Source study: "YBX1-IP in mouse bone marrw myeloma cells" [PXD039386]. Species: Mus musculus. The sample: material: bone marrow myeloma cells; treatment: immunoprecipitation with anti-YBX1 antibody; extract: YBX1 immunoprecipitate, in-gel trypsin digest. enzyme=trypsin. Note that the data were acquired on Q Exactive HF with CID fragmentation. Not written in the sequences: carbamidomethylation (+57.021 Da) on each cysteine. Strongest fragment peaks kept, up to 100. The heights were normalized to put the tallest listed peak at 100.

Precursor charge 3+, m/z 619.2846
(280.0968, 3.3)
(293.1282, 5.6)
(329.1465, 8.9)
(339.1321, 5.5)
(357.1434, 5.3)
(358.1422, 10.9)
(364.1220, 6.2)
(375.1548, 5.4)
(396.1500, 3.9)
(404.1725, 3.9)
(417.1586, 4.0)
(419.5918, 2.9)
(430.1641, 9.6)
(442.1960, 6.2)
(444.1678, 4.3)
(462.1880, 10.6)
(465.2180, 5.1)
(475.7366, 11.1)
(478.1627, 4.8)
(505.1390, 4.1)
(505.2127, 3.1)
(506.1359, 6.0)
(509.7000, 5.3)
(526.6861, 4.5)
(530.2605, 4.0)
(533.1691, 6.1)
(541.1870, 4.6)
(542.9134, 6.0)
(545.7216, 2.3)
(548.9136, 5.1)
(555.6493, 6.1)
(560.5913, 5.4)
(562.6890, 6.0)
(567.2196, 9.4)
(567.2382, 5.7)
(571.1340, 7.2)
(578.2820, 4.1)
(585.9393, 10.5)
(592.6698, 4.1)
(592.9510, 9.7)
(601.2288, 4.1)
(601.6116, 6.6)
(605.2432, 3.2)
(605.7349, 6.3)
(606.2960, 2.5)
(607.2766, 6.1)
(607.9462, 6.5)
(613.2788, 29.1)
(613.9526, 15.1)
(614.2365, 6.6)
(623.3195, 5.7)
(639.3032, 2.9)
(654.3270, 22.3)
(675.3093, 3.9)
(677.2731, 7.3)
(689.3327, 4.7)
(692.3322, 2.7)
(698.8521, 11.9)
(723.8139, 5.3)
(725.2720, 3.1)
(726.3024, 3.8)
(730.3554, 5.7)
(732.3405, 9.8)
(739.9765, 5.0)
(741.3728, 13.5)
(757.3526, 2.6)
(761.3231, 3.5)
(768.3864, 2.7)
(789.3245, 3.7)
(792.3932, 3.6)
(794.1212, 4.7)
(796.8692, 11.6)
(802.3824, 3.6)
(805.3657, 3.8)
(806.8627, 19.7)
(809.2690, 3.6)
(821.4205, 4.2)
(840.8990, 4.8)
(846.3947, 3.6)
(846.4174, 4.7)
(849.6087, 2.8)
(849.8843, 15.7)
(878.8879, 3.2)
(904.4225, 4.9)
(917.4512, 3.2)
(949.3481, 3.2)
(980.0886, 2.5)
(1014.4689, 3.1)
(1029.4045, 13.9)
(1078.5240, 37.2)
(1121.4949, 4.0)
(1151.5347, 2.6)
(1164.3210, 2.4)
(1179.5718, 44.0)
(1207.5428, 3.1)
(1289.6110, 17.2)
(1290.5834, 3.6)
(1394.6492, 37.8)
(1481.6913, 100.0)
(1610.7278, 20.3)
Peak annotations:
792.3932,y7
475.7366,y9^2+
1078.5240,y11
1179.5718,y12
654.3270,y13^2+
1394.6492,y14
1481.6913,y15
1610.7278,y16
375.1548,b4
462.1880,b5
677.2731,b7
530.2605,y4-NH3
846.4174,y8-NH3
1289.6110,y13-H2O
1290.5834,y13-NH3
689.3327,y14-NH3^2+
732.3405,y15-H2O^2+
796.8692,y16-H2O^2+
357.1434,b4-H2O
444.1678,b5-H2O
613.2788,precursor-H2O^3+
First choice: TGSESSQTGASATSGRN[+0.9840]TR
Reliability: medium, 70%
Could also be: other - very low, 30%
Measured neutral mass: 1854.832 Da